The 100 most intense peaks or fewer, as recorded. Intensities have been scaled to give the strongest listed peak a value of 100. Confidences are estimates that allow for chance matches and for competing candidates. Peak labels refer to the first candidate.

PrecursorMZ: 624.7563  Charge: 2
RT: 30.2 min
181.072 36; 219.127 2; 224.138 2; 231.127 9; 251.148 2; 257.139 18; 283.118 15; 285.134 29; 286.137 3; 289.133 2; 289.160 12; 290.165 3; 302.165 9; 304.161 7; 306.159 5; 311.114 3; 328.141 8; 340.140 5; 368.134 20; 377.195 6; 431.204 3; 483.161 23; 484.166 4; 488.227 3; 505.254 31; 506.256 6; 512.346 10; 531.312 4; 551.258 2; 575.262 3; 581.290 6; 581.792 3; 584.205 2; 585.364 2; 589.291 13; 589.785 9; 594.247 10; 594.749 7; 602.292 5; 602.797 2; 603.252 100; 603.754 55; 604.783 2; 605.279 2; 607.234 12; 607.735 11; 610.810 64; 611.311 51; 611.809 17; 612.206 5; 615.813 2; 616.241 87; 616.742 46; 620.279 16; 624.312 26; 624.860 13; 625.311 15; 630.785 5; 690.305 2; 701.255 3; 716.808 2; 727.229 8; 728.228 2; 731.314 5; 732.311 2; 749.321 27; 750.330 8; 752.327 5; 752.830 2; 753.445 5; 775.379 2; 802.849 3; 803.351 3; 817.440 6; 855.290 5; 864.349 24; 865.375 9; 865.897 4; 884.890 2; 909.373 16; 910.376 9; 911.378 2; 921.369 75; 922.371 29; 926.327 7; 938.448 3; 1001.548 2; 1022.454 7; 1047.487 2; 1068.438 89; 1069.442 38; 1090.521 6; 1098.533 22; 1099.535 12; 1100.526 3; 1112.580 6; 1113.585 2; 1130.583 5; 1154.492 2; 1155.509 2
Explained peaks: b1 = 181.07, y2-NH3 = 289.13, y2 = 306.16, b2 = 328.14, y3 = 377.20, y4-NH3 = 488.23, y4 = 505.25, y4+i = 506.26, y5-NH3 = 603.25, precursor-NH3^2 = 616.24, precursor-NH3^2+i = 616.74, y5 = 620.28, y6-H2O = 731.31, y6-H2O+i = 732.31, y6 = 749.32, y6+i = 750.33, b7-NH3 = 855.29, y7 = 864.35, y8 = 921.37, y8+i = 922.37, b8-NH3 = 926.33, y9 = 1068.44, y9+i = 1069.44
Potential peptides:
  (carb)-HFGDEDQAMR 99%
Modified residues: carbamylation on the N-terminus
Monoisotopic mass: 1247.4989 Da
Cleavages seen: 8 of 9
Observed mass: 1247.498 Da

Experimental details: Biological source: Homo sapiens. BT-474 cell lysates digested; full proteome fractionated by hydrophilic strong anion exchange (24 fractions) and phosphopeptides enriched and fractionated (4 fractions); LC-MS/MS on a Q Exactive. Proteolytic enzyme: trypsin. Fragmented by HCD.